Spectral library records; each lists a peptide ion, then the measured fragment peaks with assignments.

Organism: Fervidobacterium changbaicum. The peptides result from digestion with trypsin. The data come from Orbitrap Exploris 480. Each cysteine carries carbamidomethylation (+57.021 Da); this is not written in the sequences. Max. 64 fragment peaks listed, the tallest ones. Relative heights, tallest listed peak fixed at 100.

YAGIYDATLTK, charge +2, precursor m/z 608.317
120.081 8 | 129.103 12 = y1-H2O | 130.086 3 = y1-NH3 | 133.043 8 | 133.061 4
136.076 100 = imm(Y) | 143.118 12 = int(GI-CO) | 147.113 6 = y1 | 155.082 3 | 171.077 4
171.112 5 = int(GI) | 175.119 11 | 181.097 4 | 183.149 5 | 189.087 5
207.113 50 = a2 | 211.144 5 | 214.157 3 | 215.139 3 = int(TL) | 226.119 3
226.539 26 | 226.571 14 | 229.156 4 | 230.095 4 | 235.108 30 = b2
248.161 8 = y2 | 258.090 6 | 270.147 3 | 272.170 3 | 274.188 4
276.102 3 | 278.135 3 | 279.100 3 = int(YD) | 292.128 24 = b3 | 295.139 3
313.150 5 | 331.163 3 | 345.144 3 | 361.244 6 = y3 | 371.177 3
377.221 10 | 386.150 5 | 396.189 5 | 414.196 3 | 433.172 3
462.296 4 = y4 | 483.222 3 | 499.234 5 | 501.234 4 | 531.272 13
533.326 7 = y5 | 554.254 3 | 572.270 4 | 590.283 3 | 603.271 5
642.304 3 | 648.362 10 = y6 | 757.326 4 | 811.420 29 = y7 | 924.512 4 = y8
981.525 26 = y9 | 983.498 3 | 1028.576 3 | 1052.563 9 = y10
Posterior probability: 0.99

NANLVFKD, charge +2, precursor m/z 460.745
120.081 47 = imm(F) | 129.102 100 | 130.086 20 | 134.045 3 = y1 | 136.076 10
141.066 20 | 143.118 3 | 147.113 14 | 148.061 4 | 155.081 4
155.118 3 | 157.097 4 | 158.092 43 = a2 | 162.091 3 | 169.061 5 = b2-NH3
173.092 5 | 173.128 15 | 175.108 11 | 178.053 4 | 185.092 4
186.087 24 = b2 | 198.124 13 | 200.139 7 | 201.123 25 | 203.103 6
207.113 36 | 217.134 3 | 219.150 6 | 226.119 73 | 226.553 29
228.135 10 | 229.118 4 | 235.108 10 | 242.186 4 | 244.132 3 = y2-H2O
244.165 5 | 247.143 3 | 261.146 15 | 262.140 25 = y2 | 275.208 5
276.171 21 | 283.104 4 = b3-NH3 | 299.172 5 = int(ANL) | 300.130 9 = b3 | 309.156 4
313.153 5 | 327.162 3 | 327.204 8 = int(NLV) | 353.219 3 | 356.109 3
408.224 4 | 409.207 20 = y3 | 413.213 5 = b4 | 464.284 3 | 508.275 7 = y4
558.398 5 | 579.315 5 | 621.356 5 = y5 | 650.345 4 | 705.464 5
721.394 3 | 735.400 8 = y6 | 816.433 14 | 949.539 4
Posterior probability: 0.99

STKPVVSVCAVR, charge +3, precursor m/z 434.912
129.102 21 | 129.113 3 = imm(R) | 133.043 13 = imm(C(cam)) | 143.081 4 | 143.118 3 = int(AV-CO)
147.112 3 | 158.093 3 = y1-NH3 | 159.095 3 = b3^2 | 159.113 19 = int(VS-CO) | 161.093 4 = a2
169.134 8 = int(PV-CO) | 170.061 3 | 171.113 3 = int(AV) | 175.119 26 = y1 | 187.108 5 = int(VS)
189.088 6 = b2 | 197.129 12 = int(PV) | 204.080 4 = int(CA-CO) | 226.552 22 | 230.150 3 = int(TK)
232.076 7 = int(CA) | 234.152 4 | 243.158 10 | 244.620 3 = y4-NH3^2 | 248.160 2
253.131 8 = y4^2 | 257.162 5 = y2-NH3 | 260.107 3 = int(VC) | 274.189 11 = y2 | 292.691 3
296.198 7 = int(PVV) | 321.175 6 | 325.224 6 = int(KPV) | 328.199 3 = y3-NH3 | 331.143 5 = int(VCA)
345.225 29 = y3 | 350.207 3 = b7^2 | 365.218 3 | 376.735 3 | 383.229 3 = int(PVVS)
386.204 3 | 404.216 3 | 406.264 31 | 414.244 3 | 416.250 4
424.293 4 = int(KPVV) | 469.279 3 | 488.230 6 = y4-NH3 | 495.293 6 = b5-H2O | 505.255 100 = y4
511.327 3 | 513.304 20 = b5 | 582.318 3 | 594.364 4 = b6-H2O | 600.343 2
604.322 21 = y5 | 606.322 3 | 612.369 7 = b6 | 663.381 4 | 673.347 3 = y6-H2O
681.391 11 = b7-H2O | 691.356 45 = y6 | 699.402 9 = b7 | 790.417 4 = y7
Posterior probability: 0.99

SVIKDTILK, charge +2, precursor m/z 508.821
120.081 24 | 123.044 8 | 129.102 77 = y1-H2O | 130.086 20 = y1-NH3 | 133.043 5
136.076 100 | 143.118 91 | 147.044 9 | 147.113 31 = y1 | 159.113 65 = a2
165.054 62 | 171.113 55 | 175.088 5 | 175.119 15 | 178.053 8
182.081 73 | 187.108 34 = b2 | 187.144 10 | 199.180 26 | 201.123 13
210.025 12 | 215.138 6 | 217.082 7 | 226.547 53 | 227.175 10
228.172 5 | 229.118 6 | 233.167 4 | 242.186 6 = y2-H2O | 249.159 5
260.197 11 = y2 | 284.197 12 | 294.181 10 | 300.155 16 | 312.154 5
357.214 6 = int(IKD) | 363.186 6 | 415.770 13 = y7^2 | 462.267 6 | 474.330 6 = y4
486.254 4 | 543.336 5 | 571.344 10 = y5-H2O | 573.327 13 | 574.320 5
589.357 13 = y5 | 590.353 5 | 620.336 37 | 644.364 7 = b6 | 701.362 6
717.448 29 = y6 | 729.451 5 = a7 | 733.419 18 | 739.437 7 = b7-H2O | 757.446 6 = b7
770.441 5 | 789.398 9 | 830.552 26 | 831.534 12 | 846.501 12
902.424 5 | 929.497 9 | 930.489 6 | 1058.539 10
Posterior probability: 0.99

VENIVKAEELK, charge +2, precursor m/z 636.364
120.080 39 | 129.102 76 = y1-H2O | 130.086 36 = y1-NH3 | 133.043 11 | 136.075 23
143.119 9 | 147.112 62 = y1 | 157.097 7 | 169.132 9 | 171.149 10
175.118 11 | 183.112 9 | 183.148 21 | 185.091 11 | 200.138 37 = int(KA)
201.123 69 = a2 | 211.144 14 | 215.137 8 | 226.083 8 = int(EN-H2O) | 226.533 21
226.564 44 | 228.134 16 = int(NI) | 228.170 10 = int(VK) | 229.117 65 = b2 | 229.149 10
242.184 9 = y2-H2O | 244.092 26 = int(EN) | 260.195 46 = y2 | 272.070 8 | 276.103 8
279.134 35 | 311.170 9 | 343.160 94 = b3 | 357.171 7 | 428.251 30 = a4
456.243 31 = b4 | 458.224 14 = int(KAEE) | 465.287 7 = y8^2 | 522.304 38 = y9^2 | 555.311 8 = b5
557.291 7 | 566.236 8 | 571.305 16 = y5-H2O | 577.824 17 = y10-H2O^2 | 586.829 21 = y10^2
589.321 37 = y5 | 670.379 9 | 672.315 7 | 717.415 55 = y6 | 754.433 8 = b7
763.363 9 | 784.393 11 | 785.410 7 | 816.481 100 = y7 | 883.472 8 = b8
897.456 7 | 929.562 21 = y8 | 1012.523 16 = b9 | 1013.538 10 | 1026.565 7 = y9-NH3
1043.607 47 = y9 | 1132.431 7 | 1172.661 13 = y10 | 1173.646 11
Posterior probability: 0.99